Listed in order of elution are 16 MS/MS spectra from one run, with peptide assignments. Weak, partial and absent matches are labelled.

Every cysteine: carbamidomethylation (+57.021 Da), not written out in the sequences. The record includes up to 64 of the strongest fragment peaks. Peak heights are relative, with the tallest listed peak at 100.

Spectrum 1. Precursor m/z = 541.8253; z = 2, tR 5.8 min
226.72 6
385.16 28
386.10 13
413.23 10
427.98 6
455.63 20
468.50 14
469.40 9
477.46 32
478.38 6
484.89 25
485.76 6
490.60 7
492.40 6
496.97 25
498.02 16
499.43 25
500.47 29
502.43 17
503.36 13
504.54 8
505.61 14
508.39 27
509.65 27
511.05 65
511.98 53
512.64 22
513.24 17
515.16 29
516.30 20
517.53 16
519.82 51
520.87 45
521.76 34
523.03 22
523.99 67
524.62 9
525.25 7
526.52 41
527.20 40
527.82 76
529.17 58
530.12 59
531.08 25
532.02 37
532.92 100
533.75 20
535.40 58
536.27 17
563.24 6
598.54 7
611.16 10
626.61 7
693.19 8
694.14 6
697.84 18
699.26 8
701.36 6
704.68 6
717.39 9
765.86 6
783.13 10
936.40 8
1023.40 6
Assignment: RLNLSNIPR (confidence 0.65)
Ion assignments:
y3	385.16
y4	499.43
precursor-H2O++	532.92
y6	699.26

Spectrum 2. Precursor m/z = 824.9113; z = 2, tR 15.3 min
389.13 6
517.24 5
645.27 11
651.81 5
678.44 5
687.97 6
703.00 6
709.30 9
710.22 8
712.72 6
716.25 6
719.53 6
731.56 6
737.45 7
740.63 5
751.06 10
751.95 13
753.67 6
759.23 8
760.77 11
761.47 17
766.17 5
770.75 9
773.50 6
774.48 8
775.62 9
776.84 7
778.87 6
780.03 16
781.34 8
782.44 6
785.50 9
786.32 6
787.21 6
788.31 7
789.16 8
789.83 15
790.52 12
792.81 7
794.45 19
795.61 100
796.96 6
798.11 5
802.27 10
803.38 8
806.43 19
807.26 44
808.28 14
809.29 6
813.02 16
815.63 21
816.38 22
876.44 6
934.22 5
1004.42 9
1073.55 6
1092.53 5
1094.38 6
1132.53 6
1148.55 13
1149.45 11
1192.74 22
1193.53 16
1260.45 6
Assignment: WGEKGSTEEGAKLEK (confidence 0.99)
Ion assignments:
y3	389.13
y4	517.24
b6 or y6	645.27
b14++	751.95
y7	774.48
b9 or y9	1004.42
y10-H2O	1073.55
b11	1132.53
y11	1148.55
y11 13C	1149.45
b12	1260.45

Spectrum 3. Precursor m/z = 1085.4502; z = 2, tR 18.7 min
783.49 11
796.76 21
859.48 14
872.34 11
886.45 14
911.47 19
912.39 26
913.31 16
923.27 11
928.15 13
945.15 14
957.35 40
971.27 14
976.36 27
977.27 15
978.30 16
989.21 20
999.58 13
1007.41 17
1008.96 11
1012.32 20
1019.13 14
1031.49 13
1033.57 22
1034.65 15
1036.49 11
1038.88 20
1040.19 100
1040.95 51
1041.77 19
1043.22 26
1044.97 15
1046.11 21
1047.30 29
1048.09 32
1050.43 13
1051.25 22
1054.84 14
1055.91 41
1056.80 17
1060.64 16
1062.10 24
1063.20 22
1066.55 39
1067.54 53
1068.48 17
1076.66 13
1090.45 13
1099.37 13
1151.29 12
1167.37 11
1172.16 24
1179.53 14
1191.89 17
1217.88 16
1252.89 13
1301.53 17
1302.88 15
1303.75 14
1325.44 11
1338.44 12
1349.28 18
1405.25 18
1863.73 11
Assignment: CVNGQCICHEGFTGKDCK (confidence 0.90)
Ion assignments:
y8	912.39
y8 13C	913.31
precursor-H2O++	1076.66
y11	1338.44
b16	1863.73

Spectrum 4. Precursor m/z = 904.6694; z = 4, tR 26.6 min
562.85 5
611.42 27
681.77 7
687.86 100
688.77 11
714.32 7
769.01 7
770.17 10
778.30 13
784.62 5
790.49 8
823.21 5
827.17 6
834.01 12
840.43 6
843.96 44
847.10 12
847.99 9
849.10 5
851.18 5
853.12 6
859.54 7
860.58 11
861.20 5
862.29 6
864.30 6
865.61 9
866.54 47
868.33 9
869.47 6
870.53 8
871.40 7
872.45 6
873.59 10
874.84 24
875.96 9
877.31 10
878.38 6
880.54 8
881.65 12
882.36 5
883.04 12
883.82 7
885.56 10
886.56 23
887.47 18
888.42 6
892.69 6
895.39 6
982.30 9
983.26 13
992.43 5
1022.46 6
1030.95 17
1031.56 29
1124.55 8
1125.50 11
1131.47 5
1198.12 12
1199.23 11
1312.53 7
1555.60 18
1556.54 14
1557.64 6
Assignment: DEPAEQGELKEEAEPPAEETSQPPPSEPKGDAAR (confidence 0.90)
Ion assignments:
y11++	562.85
y12++	611.42
y20+++	687.86
y7	714.32
b14++	778.30
y16++	834.01
b16-H2O++	866.54
y19++	982.30
y20++ or b19-H2O++	1030.95
y11	1124.55
b22++	1198.12
b14	1555.60
b14 13C	1556.54

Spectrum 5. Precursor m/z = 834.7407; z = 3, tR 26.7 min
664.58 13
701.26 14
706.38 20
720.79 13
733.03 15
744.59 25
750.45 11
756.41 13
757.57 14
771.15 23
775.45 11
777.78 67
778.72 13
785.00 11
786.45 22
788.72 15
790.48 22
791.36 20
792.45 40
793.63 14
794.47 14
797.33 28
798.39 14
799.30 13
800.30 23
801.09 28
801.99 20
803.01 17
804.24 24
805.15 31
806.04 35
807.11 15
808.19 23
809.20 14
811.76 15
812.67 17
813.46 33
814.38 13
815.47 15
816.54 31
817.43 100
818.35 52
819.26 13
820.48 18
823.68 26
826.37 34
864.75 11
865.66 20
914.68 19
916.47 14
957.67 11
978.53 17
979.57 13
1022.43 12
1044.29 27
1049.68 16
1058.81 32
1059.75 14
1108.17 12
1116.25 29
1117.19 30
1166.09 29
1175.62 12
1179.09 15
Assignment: TAVDCGAVKHCQQMVWSKPTAK (confidence 0.99)
Ion assignments:
b12++	664.58
y20+++	777.78
y7	817.43
y7 13C	818.35
y15++	914.68
y8	916.47
y17++	978.53
y18++	1058.81
y19++	1116.25
y10	1175.62

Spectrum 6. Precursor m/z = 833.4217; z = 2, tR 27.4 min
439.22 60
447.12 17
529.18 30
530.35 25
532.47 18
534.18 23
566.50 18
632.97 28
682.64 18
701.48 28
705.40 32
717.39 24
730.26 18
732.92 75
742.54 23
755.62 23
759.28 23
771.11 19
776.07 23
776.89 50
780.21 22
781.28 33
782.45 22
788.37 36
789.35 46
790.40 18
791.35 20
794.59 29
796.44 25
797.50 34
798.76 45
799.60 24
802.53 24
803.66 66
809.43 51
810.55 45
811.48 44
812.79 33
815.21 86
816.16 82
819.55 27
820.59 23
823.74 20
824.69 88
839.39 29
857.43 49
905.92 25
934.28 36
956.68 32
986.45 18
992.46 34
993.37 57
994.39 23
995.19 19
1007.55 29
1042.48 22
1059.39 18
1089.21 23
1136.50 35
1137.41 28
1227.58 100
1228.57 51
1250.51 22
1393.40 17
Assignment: LGTVVHSDRFDTYR (confidence 0.90)
Ion assignments:
y3	439.22
y5	701.48
y13++	776.89
b8-H2O	791.35
b8	809.43
precursor-H2O++	824.69
y6-H2O	839.39
y6	857.43
y8-NH3	1042.48
y8	1059.39
b11	1227.58
b11 13C	1228.57

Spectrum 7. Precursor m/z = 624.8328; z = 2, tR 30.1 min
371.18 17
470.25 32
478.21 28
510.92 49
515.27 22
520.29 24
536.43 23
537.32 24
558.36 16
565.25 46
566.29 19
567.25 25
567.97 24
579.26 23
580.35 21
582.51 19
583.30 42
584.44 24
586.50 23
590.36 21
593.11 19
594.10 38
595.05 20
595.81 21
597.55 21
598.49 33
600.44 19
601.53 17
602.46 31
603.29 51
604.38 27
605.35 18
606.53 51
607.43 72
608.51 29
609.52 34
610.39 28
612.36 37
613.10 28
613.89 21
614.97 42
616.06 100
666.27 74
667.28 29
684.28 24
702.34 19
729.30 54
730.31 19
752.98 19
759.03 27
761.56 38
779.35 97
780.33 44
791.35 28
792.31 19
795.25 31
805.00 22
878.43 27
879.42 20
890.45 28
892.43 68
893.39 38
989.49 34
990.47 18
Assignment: EQVYLGLSPSR (confidence 0.65)
Ion assignments:
b4	520.29
y7	729.30
y7 13C	730.31
b8	890.45
y8	892.43
y8 13C	893.39

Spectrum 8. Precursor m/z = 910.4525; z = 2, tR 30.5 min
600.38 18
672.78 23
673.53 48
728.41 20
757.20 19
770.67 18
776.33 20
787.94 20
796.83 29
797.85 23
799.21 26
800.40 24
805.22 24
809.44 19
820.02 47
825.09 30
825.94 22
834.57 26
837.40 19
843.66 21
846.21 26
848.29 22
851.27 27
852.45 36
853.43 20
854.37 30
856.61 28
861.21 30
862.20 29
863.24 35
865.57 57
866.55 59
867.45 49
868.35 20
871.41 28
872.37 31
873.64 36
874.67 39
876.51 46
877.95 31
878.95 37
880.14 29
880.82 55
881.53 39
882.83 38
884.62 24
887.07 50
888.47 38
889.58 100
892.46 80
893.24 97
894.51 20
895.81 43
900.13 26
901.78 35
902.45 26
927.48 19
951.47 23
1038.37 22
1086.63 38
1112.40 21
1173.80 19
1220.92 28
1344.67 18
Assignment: SCIDGNSGTSIQSLRPK (confidence 0.90)
Ion assignments:
y5	600.38
y6	728.41
b9	892.46
precursor-H2O++	901.78
y10	1086.63
y11	1173.80
y13	1344.67

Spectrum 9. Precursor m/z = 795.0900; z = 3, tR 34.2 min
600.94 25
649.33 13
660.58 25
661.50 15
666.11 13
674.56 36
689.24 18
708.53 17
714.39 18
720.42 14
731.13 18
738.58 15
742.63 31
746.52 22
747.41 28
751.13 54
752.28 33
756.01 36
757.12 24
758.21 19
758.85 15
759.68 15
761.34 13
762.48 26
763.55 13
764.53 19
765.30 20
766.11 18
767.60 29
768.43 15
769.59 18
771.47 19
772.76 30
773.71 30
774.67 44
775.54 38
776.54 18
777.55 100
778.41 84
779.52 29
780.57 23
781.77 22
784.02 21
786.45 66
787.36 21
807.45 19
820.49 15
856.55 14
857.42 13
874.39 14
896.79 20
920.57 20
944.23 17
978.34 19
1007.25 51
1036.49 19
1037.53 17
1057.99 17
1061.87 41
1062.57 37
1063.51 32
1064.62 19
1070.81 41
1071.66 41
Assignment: LRAPPNATLEHFYQTSGKQPK (confidence 0.90)
Ion assignments:
b11++	600.94
b6	649.33
b12++	674.56
b7	720.42
b13++	756.01
y9	1036.49
b19++	1070.81

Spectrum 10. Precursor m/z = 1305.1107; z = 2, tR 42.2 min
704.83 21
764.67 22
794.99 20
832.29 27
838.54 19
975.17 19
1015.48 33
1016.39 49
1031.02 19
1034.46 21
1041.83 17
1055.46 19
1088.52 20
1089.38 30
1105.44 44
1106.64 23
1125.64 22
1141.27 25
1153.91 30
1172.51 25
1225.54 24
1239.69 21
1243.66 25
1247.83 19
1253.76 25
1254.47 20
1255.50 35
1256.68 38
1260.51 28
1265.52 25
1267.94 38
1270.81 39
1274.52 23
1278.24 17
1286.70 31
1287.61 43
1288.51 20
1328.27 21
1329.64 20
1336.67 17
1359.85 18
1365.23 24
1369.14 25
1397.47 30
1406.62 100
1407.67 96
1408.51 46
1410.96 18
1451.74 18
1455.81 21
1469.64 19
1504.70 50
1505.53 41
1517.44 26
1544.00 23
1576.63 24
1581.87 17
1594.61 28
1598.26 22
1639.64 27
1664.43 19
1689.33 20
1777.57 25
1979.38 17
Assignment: NTGGKGGDYALAPGSQTSDLSLPDCK (confidence 0.60)
Ion assignments:
y7 or b9-H2O	832.29
b11-H2O	1016.39
b11 or y9	1034.46
b12-NH3	1088.52
b12	1105.44
b12 13C	1106.64
b15-NH3	1329.64
y14	1504.70
y14 13C	1505.53
b19	1777.57

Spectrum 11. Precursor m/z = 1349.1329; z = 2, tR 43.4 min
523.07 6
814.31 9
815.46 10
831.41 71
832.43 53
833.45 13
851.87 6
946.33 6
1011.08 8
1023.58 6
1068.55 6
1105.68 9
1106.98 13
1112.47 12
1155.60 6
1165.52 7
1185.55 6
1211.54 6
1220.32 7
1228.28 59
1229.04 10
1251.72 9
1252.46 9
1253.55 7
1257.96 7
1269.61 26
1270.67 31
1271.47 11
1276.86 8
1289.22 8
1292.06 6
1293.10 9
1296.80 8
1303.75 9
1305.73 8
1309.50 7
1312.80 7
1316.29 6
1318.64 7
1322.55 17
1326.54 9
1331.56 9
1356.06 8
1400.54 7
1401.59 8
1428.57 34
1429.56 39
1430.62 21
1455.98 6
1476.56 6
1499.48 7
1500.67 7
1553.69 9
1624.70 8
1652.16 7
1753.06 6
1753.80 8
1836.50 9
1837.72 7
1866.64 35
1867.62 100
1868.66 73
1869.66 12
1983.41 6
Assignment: AGDGRPCPTAESASAPPEDPNVNFLK (confidence 0.60)
Ion assignments:
y7	831.41
y8	946.33
b11	1112.47
y10-NH3	1155.60
b13-H2O	1252.46
y11	1269.61
b13	1270.67
y12-H2O	1322.55
a15	1400.54
b15	1428.57
b19	1866.64

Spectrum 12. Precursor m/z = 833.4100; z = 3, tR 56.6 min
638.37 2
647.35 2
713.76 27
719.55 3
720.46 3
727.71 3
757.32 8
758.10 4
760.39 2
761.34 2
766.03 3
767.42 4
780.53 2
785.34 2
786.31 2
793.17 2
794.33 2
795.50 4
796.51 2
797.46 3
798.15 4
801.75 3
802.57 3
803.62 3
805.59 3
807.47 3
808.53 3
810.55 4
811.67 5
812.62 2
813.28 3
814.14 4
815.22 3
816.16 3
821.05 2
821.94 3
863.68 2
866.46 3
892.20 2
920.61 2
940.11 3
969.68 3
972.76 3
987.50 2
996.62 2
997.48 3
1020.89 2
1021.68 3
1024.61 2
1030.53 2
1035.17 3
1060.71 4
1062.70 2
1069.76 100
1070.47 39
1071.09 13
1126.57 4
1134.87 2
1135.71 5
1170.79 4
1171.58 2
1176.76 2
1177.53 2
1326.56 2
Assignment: GTAMPGEEVLESSQEALHVTERK (confidence 0.90)
Ion assignments:
y19+++	713.76
y19++	1069.76

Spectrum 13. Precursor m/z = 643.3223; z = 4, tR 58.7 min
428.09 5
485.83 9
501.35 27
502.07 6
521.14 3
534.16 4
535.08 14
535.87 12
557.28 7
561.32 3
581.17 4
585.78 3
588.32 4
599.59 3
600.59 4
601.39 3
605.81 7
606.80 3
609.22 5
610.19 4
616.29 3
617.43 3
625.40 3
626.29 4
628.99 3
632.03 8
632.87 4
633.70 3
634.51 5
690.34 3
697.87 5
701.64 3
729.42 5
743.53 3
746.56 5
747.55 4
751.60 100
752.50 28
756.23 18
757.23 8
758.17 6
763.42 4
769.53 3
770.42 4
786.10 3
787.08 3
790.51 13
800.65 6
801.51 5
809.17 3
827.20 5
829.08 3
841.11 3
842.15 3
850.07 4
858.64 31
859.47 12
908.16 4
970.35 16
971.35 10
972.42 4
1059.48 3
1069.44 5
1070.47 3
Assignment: DHGDLAFVDVPNDSSFQIVKNPR (confidence 0.90)
Ion assignments:
b9++	485.83
y8++ or y13+++	501.35
b10++	535.08
b6	609.22
b12-H2O++	632.03
y13++	751.60
b7	756.23
b7 13C	757.23
y15++	858.64
b9	970.35
b9 13C	971.35
b10	1069.44

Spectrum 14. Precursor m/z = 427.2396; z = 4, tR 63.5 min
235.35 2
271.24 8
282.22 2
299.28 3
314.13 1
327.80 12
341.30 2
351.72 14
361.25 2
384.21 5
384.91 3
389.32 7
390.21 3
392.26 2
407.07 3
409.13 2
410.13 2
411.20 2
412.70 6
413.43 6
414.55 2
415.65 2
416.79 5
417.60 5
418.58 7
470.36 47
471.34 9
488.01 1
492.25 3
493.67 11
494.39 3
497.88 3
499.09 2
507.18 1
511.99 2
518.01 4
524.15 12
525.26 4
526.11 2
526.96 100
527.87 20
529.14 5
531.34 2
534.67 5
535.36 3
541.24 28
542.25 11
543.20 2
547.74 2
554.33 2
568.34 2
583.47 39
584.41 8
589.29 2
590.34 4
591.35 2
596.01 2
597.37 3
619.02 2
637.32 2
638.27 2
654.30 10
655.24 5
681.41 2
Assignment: NLNQALLDLHALGSAR (confidence 0.99)
Ion assignments:
b5++	271.24
b6++	327.80
y10+++	351.72
y9++ or b4	470.36
y14+++	493.67
b5-NH3	524.15
b5-NH3 13C	525.26
y10++	526.96
b5	541.24
b5 13C	542.25
y11++	583.47
b6	654.30
b6 13C	655.24

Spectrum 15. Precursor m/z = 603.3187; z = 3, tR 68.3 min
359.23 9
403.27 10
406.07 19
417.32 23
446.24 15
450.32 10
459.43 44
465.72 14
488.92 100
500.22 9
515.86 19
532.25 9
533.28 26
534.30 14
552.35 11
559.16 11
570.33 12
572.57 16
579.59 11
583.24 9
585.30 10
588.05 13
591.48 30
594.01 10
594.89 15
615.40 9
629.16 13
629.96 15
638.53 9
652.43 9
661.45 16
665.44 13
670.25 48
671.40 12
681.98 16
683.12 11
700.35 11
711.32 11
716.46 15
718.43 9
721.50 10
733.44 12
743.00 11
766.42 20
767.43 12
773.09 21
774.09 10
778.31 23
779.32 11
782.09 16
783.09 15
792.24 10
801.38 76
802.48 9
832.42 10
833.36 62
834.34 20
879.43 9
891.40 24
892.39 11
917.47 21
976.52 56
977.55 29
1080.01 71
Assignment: NMLQYQLPSSLSSLAR (confidence 0.99)
Ion assignments:
y3 or b3	359.23
y4	446.24
y9++	459.43
y10++	515.86
y5	533.28
b11++	638.53
y12++	661.45
b12++	681.98
y7	733.44
b6	778.31
b6 13C	779.32
y14++ or b14++	782.09
b7	891.40
b7 13C	892.39
y9	917.47

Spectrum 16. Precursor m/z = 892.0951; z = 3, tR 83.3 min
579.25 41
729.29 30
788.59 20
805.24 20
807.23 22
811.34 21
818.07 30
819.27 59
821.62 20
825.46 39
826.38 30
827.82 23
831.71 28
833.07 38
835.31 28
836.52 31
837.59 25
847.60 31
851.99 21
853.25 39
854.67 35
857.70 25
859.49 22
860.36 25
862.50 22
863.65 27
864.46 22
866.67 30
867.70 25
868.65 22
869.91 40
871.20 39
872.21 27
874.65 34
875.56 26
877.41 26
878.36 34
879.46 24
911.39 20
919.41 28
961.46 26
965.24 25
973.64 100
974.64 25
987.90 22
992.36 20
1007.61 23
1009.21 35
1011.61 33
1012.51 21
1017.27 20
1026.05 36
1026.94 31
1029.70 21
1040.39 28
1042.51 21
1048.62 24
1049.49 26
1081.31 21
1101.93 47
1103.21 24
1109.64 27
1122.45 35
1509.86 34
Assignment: AMPSAGTLPWVQGIICNANNPCFR (confidence 0.90)
Ion assignments:
y4	579.25
b8	729.29
y6	807.23
b16-H2O++	833.07
y7-H2O	860.36
y7	878.36
y7 13C	879.46
y16++	973.64
y8	992.36
b20++	1048.62

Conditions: The sample derives from Mus musculus. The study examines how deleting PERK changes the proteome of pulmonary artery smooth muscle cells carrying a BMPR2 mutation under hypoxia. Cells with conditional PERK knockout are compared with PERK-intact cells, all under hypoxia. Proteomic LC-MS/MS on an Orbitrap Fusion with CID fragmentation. The peptides come from proteins digested with trypsin. Analysis was carried out on Orbitrap Fusion ETD. Expect fragment mass errors of up to 0.5 m/z.